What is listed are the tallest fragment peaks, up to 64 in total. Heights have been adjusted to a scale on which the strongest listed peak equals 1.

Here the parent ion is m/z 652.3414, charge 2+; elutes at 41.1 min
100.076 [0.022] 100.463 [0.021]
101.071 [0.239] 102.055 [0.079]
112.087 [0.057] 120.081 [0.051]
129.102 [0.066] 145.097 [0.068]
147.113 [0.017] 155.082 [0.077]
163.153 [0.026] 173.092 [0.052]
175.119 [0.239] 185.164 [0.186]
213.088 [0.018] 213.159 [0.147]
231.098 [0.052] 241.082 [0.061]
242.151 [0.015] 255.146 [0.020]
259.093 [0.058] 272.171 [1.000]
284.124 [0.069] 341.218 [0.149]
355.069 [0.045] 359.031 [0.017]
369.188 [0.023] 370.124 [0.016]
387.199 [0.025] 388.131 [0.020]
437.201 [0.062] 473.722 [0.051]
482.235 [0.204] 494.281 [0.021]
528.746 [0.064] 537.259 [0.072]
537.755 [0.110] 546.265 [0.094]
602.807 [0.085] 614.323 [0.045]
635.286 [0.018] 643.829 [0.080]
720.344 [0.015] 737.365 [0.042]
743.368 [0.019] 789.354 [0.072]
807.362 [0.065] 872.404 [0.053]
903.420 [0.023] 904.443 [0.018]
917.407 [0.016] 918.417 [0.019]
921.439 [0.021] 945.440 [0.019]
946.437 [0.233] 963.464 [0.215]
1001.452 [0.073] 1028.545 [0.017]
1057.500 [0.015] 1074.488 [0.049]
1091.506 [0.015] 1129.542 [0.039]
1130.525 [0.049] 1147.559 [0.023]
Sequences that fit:
* VLQPENEYRR (very strong, 98%)
Precursor mass error: +0.2 ppm | Share of listed intensity explained: 50% | Backbone bonds with an ion: 6 of 9 | Observed mass: 1302.668 Da
Matched peaks: 175.119 = y_1, 101.071 = immonium Q, 946.437 = y_7-17, 963.464 = y_7, 482.235 = y_7^2, 185.164 = a_2, 341.218 = b_3, 213.159 = b_2, 537.755 = y_8-17^2, 546.265 = y_8^2, 602.807 = y_9^2, 643.829 = p-17^2, 102.055 = immonium E, 789.354 = int PENEYR, 537.259 = y_8-18^2, 112.087 = immonium R-17, 473.722 = y_7-17^2, 1074.488 = y_8-17, 737.365 = y_5, 369.188 = y_5^2, 494.281 = y_3, 720.344 = y_5-17, 242.151 = int LQ

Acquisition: The enzyme used for digestion was trypsin. MS used: Q Exactive.